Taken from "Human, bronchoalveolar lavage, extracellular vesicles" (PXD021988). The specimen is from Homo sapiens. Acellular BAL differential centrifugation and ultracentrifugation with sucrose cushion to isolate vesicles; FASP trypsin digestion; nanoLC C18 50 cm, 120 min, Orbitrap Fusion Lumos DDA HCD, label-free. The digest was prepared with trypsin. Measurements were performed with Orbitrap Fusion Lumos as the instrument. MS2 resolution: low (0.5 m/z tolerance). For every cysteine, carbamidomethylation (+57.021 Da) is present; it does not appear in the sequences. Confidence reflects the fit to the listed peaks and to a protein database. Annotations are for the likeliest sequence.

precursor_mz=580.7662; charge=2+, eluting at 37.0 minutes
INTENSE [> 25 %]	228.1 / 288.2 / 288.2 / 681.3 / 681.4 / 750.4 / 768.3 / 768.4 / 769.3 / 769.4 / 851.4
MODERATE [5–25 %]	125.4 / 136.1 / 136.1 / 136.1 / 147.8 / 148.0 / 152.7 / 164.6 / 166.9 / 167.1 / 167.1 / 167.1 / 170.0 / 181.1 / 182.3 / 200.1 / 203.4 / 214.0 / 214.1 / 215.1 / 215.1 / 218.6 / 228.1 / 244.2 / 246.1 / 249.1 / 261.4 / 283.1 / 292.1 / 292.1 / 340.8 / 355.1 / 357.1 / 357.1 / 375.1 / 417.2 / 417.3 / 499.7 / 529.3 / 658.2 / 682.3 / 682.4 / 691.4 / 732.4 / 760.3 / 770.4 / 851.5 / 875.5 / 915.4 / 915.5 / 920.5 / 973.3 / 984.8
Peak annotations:
ion	m/z
imm. Y	136.1
b3-H2O+	228.1
b3+	246.1
y2+	288.2
b4-H2O+	375.1
y3+	417.3
y5+	681.4
y5+ iso1	682.3
y6-H2O+	750.4
y6+	768.4
y6+ iso1	769.3
y7+	915.5
Proposed sequence: SGTM(+15.99)STYELR, probability 0.99
PTMs: oxidation on M4
From protein: Calpain-9 (CAPN9, O14815)
Order taken from the database: S1-T3, T6-Y7, L9-R10